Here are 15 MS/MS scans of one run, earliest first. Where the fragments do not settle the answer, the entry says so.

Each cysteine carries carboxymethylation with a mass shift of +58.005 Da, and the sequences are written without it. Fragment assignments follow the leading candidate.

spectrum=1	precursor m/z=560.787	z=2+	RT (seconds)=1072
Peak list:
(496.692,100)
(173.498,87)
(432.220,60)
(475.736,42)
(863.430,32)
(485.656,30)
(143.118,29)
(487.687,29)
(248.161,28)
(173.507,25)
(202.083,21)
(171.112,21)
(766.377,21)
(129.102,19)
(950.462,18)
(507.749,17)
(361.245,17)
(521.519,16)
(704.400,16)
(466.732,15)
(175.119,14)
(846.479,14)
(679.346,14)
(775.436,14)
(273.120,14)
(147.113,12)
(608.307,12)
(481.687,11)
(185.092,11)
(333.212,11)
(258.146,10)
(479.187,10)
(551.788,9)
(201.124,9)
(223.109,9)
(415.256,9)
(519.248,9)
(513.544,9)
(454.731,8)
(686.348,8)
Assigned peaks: {"147.11": "y(1) +K", "608.31": "y(5)", "679.35": "y(6) +A", "766.38": "y(7) +S", "863.43": "y(8) +P", "432.22": "y(8)(2+)", "950.46": "y(9) +S", "475.74": "y(9)(2+)", "171.11": "b(2) +AV", "258.15": "b(3) +S", "129.10": "y(1)-H2O", "466.73": "y(9)-H2O(2+)", "143.12": "a(2)", "551.79": "precursor-H2O(2+)", "273.12": "int ASN"}
Match: AVSPSASNM[Oxidation]LK, 99%
Theoretical neutral mass: 1119.5594 Da; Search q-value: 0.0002; Species: Sus scrofa; Precursor neutral mass: 1119.559 Da

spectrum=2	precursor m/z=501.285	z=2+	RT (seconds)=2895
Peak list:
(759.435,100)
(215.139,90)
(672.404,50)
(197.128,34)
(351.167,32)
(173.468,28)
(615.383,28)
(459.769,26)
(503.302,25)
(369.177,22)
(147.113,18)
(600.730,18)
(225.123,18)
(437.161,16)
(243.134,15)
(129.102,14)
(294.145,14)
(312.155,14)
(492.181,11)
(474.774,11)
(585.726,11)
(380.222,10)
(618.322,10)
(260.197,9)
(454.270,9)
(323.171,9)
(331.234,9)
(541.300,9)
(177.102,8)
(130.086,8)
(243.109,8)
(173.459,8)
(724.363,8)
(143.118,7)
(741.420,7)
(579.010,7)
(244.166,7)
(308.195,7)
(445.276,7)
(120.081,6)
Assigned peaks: {"147.11": "y(1) +K", "260.20": "y(2) +L", "331.23": "y(3) +A", "445.28": "y(4) +N", "615.38": "y(6) +LG", "308.20": "y(6)(2+)", "672.40": "y(7) +G", "759.44": "y(8) +S", "380.22": "y(8)(2+)", "243.13": "b(2) +EL", "129.10": "y(1)-H2O", "130.09": "y(1)-NH3", "741.42": "y(8)-H2O", "225.12": "b(2)-H2O", "312.16": "b(3)-H2O", "369.18": "b(4)-H2O", "724.36": "b(8)-H2O", "215.14": "a(2)", "243.11": "int GNA"}
Match: ELSGLGNALK, 99%
Theoretical neutral mass: 1000.5553 Da; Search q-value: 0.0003; Precursor neutral mass: 1000.555 Da

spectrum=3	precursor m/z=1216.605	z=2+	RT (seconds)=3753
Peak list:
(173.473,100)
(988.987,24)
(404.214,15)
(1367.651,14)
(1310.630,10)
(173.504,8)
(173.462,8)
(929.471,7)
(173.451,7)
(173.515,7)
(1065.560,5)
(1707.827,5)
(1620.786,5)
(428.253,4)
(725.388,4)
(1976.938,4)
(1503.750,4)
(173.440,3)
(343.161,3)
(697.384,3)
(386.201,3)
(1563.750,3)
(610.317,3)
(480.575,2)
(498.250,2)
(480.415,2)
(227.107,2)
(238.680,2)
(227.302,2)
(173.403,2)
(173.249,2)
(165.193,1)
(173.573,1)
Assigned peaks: {"404.21": "y(4)", "1367.65": "y(12)", "1707.83": "y(16)", "725.39": "b(7)", "1065.56": "b(11)", "386.20": "y(4)-H2O", "697.38": "a(7)"}
Match: AMARPPTPGSVIVPDWHESAEGK, 60%; or none of these, 40%
Precursor neutral mass: 2431.195 Da

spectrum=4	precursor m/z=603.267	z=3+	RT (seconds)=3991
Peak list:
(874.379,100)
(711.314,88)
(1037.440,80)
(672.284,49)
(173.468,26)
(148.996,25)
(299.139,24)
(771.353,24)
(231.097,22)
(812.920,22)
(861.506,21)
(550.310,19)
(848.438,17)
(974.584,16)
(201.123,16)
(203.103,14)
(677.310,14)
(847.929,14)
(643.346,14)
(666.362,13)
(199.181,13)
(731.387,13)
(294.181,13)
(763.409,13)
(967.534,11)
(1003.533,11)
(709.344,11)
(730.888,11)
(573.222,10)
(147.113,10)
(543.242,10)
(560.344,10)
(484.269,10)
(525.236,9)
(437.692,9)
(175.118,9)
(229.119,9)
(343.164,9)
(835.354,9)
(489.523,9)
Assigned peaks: {"147.11": "y(1) +K", "294.18": "y(2) +F", "711.31": "y(5) +CQQ", "874.38": "y(6) +Y", "437.69": "y(6)(2+)", "1037.44": "y(7) +Y", "229.12": "b(2) +VE", "672.28": "b(7)", "771.35": "b(8) +V", "201.12": "a(2)", "343.16": "int DAGV"}
Match: VEAEDAGVYYCQQFK, 99%
Theoretical neutral mass: 1806.7771 Da; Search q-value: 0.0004; Precursor neutral mass: 1806.779 Da

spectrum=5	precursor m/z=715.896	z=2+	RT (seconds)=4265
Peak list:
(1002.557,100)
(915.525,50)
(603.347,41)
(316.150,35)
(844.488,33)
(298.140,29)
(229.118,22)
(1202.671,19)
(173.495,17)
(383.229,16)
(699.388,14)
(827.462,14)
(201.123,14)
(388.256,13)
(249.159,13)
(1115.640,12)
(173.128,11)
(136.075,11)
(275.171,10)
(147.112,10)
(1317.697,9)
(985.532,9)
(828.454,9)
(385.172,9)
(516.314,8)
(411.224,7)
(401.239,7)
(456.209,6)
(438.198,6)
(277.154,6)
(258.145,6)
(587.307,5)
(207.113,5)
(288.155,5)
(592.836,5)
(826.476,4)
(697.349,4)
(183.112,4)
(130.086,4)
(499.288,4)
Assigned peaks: {"147.11": "y(1) +K", "275.17": "y(2) +Q", "388.26": "y(3) +L", "516.31": "y(4) +Q", "603.35": "y(5) +S", "844.49": "y(7) +QL", "915.53": "y(8) +A", "1002.56": "y(9) +S", "1115.64": "y(10) +L", "1202.67": "y(11) +S", "1317.70": "y(12) +D", "229.12": "b(2) +ID", "316.15": "b(3) +S", "587.31": "b(6) +LSA", "130.09": "y(1)-NH3", "258.15": "y(2)-NH3", "499.29": "y(4)-NH3", "826.48": "y(7)-H2O", "827.46": "y(7)-NH3", "985.53": "y(9)-NH3", "592.84": "y(11)-H2O(2+)", "298.14": "b(3)-H2O", "411.22": "b(4)-H2O", "697.35": "b(7)-H2O", "201.12": "a(2)", "288.16": "a(3)"}
Match: IDSLSAQLSQLQK, 99%
Theoretical neutral mass: 1429.7777 Da; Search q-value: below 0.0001; Precursor neutral mass: 1429.777 Da

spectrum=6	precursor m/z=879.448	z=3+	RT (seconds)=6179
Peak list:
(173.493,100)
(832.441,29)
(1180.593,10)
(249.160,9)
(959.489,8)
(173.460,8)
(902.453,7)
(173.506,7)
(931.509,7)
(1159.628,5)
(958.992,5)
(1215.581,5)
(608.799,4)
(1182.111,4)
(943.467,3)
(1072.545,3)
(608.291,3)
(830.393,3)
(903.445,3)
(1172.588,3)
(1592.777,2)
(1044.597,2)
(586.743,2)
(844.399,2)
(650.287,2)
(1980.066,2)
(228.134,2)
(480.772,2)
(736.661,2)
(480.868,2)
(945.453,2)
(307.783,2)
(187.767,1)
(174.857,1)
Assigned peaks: {"832.44": "y(8)", "931.51": "y(9) +V", "1044.60": "y(10) +L", "1159.63": "y(11) +D", "228.13": "b(2) +VQ", "830.39": "b(8)", "943.47": "b(9) +I", "1215.58": "b(12) +SNA"}
Match: VQETGDTVISNAYVDLVPTSDTLAK, 90%
Theoretical neutral mass: 2635.3229 Da; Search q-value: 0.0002; Precursor neutral mass: 2635.322 Da

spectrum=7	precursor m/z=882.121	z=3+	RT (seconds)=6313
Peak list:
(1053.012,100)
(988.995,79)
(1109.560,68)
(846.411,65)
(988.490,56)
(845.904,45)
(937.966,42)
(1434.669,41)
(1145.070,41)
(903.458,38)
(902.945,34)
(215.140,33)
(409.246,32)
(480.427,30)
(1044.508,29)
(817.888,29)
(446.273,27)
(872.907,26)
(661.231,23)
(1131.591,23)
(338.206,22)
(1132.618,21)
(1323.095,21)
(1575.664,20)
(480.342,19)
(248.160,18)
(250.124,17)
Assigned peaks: {"248.16": "y(2) +TK", "845.90": "y(15)(2+)", "937.97": "y(17)(2+) +AL", "988.49": "y(18)(2+) +T", "1053.01": "y(19)(2+) +E", "1109.56": "y(20)(2+) +L", "1145.07": "y(21)(2+) +A", "338.21": "b(3)-H2O", "409.25": "b(4)-H2O", "215.14": "a(2)", "846.41": "y(15)(2+)+i", "989.00": "y(18)(2+)+i"}
Match: ELLALETALGGQCLDRQDVAEITK, 90%
Theoretical neutral mass: 2643.3425 Da; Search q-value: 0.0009; Precursor neutral mass: 2643.341 Da

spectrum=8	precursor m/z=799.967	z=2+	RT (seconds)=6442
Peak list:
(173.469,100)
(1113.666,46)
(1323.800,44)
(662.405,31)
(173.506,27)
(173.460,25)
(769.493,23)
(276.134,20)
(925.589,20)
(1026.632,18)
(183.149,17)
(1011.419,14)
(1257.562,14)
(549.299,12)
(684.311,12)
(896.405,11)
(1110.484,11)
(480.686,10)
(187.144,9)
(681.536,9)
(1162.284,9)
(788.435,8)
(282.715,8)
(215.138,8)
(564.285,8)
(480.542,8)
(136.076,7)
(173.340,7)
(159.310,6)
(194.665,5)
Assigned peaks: {"769.49": "y(7)", "925.59": "y(9) +GV", "1026.63": "y(10) +T", "1113.67": "y(11) +S", "1323.80": "y(13) +PI", "662.41": "y(13)(2+)", "276.13": "b(2) +FQ"}
Match: FQPISTGVSPLALIR, 90%
Theoretical neutral mass: 1597.9192 Da; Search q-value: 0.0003; Precursor neutral mass: 1597.919 Da

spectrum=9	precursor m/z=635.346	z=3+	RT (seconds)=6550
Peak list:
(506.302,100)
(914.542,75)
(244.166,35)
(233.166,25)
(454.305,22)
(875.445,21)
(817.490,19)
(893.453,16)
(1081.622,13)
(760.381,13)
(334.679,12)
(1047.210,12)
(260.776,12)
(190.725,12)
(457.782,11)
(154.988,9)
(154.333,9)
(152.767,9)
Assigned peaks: {"244.17": "y(2) +PK", "454.31": "y(4) +PL", "817.49": "y(7) +YTV", "914.54": "y(8) +P", "506.30": "y(9)(2+) +P", "893.45": "b(8)", "875.45": "b(8)-H2O", "233.17": "a(2)"}
Match: LFEM[Oxidation]VLGSPPYTVPLPK, 90%
Theoretical neutral mass: 1903.0165 Da; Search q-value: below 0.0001; Precursor neutral mass: 1903.016 Da

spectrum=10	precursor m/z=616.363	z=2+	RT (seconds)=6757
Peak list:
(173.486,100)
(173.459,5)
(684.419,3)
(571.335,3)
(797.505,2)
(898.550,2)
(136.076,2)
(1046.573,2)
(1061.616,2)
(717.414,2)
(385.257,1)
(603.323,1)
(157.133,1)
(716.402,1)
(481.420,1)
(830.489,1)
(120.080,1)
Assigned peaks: {"385.26": "y(3) +PLR", "571.34": "y(4) +W", "684.42": "y(5) +L", "797.51": "y(6) +L", "898.55": "y(7) +T", "1061.62": "y(8) +Y", "136.08": "Imm-Y"}
Match: VAYTLLWPLR, 90%
Theoretical neutral mass: 1230.7125 Da; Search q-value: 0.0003; Precursor neutral mass: 1230.711 Da

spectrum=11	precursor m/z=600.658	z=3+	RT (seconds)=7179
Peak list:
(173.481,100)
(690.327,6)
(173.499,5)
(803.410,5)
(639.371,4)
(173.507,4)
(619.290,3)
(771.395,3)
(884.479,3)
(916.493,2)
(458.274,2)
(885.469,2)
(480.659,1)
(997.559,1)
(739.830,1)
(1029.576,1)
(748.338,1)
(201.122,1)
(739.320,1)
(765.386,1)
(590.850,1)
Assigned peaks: {"458.27": "y(4)", "619.29": "y(5) +C", "690.33": "y(6) +A", "803.41": "y(7) +L", "916.49": "y(8) +L", "1029.58": "y(9) +I", "771.40": "b(7)", "884.48": "b(8) +I", "997.56": "b(9) +L"}
Match: LEDTALQILLACPVSR, 90%
Theoretical neutral mass: 1798.9499 Da; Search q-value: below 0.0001; Precursor neutral mass: 1798.952 Da

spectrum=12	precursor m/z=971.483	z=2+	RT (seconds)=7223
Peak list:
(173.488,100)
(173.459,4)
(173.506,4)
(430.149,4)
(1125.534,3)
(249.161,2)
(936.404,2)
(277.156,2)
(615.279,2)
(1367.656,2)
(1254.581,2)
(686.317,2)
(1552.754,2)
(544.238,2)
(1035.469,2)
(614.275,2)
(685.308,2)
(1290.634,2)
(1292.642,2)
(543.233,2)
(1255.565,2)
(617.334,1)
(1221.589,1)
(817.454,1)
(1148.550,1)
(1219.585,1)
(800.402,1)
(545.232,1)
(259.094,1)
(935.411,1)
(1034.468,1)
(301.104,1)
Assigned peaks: {"617.33": "y(6)", "1254.58": "y(11)", "1367.66": "y(12) +L", "1552.75": "y(14) +GQ", "277.16": "b(2) +IY", "817.45": "b(7)", "1125.53": "b(9) +CF", "800.40": "y(8)-NH3", "249.16": "a(2)"}
Match: IYLGQLECFSLGNLDAK, 90%
Theoretical neutral mass: 1940.9554 Da; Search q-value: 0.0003; Precursor neutral mass: 1940.951 Da

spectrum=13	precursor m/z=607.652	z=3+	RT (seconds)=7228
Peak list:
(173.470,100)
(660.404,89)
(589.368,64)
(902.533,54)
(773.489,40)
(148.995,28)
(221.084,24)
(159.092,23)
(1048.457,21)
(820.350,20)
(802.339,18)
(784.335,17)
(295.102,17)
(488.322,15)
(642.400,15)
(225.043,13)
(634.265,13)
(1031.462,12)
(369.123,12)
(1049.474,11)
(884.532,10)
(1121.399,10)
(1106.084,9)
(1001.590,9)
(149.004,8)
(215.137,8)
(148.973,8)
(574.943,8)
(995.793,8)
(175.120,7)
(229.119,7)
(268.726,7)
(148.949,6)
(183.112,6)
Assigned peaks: {"175.12": "y(1) +R", "488.32": "y(4) +TVI", "589.37": "y(5) +T", "660.40": "y(6) +A", "773.49": "y(7) +L", "902.53": "y(8) +E", "1001.59": "y(9) +V", "634.27": "b(6)", "820.35": "b(7) +W", "1048.46": "b(9) +VE", "642.40": "y(6)-H2O", "884.53": "y(8)-H2O", "802.34": "b(7)-H2O", "229.12": "int VE", "159.09": "Imm-W"}
Match: QTDSTTWVELATTVIR, 99%
Theoretical neutral mass: 1819.9316 Da; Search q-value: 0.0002; Precursor neutral mass: 1819.934 Da

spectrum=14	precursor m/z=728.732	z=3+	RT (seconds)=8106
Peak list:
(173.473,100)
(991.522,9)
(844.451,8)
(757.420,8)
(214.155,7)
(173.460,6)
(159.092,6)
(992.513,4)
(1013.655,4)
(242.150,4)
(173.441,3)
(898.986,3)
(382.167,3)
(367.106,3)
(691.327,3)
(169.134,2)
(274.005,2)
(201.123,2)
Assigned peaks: {"757.42": "y(7)", "844.45": "y(8) +S", "991.52": "y(9) +F", "242.15": "b(2) +QI", "214.16": "a(2)", "159.09": "Imm-W"}
Match: QIPVVGSVLNWFSPVQASQK, 60%; or none of these, 40%
Precursor neutral mass: 2183.174 Da

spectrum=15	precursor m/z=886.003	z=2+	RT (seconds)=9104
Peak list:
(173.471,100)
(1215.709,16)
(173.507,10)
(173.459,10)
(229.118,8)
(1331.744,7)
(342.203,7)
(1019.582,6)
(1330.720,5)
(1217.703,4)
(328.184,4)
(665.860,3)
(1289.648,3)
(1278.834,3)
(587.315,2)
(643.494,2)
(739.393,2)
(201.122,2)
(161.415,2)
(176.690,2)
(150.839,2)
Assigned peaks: {"1019.58": "y(8)", "1215.71": "y(10) +PV", "1330.72": "y(11) +D", "665.86": "y(11)(2+)", "229.12": "b(2) +VE", "342.20": "b(3) +I", "201.12": "a(2)", "328.18": "int IVD"}
Match: VEIVDPVDIYLNLLR, 90%
Theoretical neutral mass: 1769.9927 Da; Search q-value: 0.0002; Precursor neutral mass: 1769.991 Da

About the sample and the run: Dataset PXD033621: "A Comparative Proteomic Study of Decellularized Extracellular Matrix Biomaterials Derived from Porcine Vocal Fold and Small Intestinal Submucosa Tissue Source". The sample was sourced from Sus scrofa. The study compares the proteomes of decellularized extracellular matrix (dECM) biomaterials from two porcine tissue sources. Native vocal fold tissue, vocal fold dECM, and a commercial small intestinal submucosa dECM were each analysed in six runs. Sample conditions: material: vocal fold; treatment: native (not decellularized). Protein cleavage by trypsin. Which instrument? Orbitrap Fusion.